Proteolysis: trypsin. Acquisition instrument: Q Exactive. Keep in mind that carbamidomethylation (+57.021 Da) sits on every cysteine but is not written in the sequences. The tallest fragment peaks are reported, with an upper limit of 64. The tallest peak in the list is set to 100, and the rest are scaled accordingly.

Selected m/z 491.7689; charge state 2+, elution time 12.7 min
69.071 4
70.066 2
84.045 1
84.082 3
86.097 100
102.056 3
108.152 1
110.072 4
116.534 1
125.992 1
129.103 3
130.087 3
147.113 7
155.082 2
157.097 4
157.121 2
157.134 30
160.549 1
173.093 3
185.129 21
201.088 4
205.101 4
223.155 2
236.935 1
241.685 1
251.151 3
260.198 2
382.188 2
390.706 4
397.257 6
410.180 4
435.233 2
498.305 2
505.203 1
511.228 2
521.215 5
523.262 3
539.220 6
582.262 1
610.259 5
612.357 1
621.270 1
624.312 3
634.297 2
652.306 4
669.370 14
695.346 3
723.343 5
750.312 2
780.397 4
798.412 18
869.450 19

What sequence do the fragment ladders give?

Neutral precursor mass: 981.523 Da, from m/z 491.7689 at charge 2+.

y series, C-terminal residue first, counted from water plus a proton (19.018):
y1 147.113: +128.095 = K
y2 260.198: +113.085 = L/I
y3 397.257: +137.059 = H
y4 498.305: +101.048 = T
y6 669.370: +171.065 = a mass that would fit G + N
y7 798.412: +129.042 = E
y8 869.450: +71.038 = A
The gap from the last y ion to the whole peptide (MH+) is 113.08, which corresponds to L/I

b ions in order from the N-terminus, measured from a proton (1.007):
b2 185.129: +184.122 = a mass that would fit A + L/I
b(n) 723.343: +538.214 = an open gap
MH+ minus water minus the last b ion: 241.18 = a mass that would fit K + L/I

Partial sequence: LAE<gap 171.065>THLK. L = Leu or Ile.

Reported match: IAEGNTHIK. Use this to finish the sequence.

171.065: GN, 171.064 by calculation
Calculated mass 981.524 Da; observed 981.523 Da.

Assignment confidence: 0.99
Ion assignments: 147.113 -> y1, 260.198 -> y2, 397.257 -> y3, 498.305 -> y4, 669.370 -> y6, 798.412 -> y7, 869.450 -> y8, 435.233 -> y8^2+, 185.129 -> b2, 723.343 -> b7, 129.103 -> y1-18, 130.087 -> y1-17, 780.397 -> y7-18, 390.706 -> y7-18^2+, 157.134 -> a2, 695.346 -> a7, 173.093 -> int(AE-28), 201.088 -> int(AE), 223.155 -> int(HI-28), 251.151 -> int(HI), 410.180 -> int(GNTH), 84.045 -> immonium E-18, 84.082 -> immonium K-17, 86.097 -> immonium L/I, 102.056 -> immonium E, 110.072 -> immonium H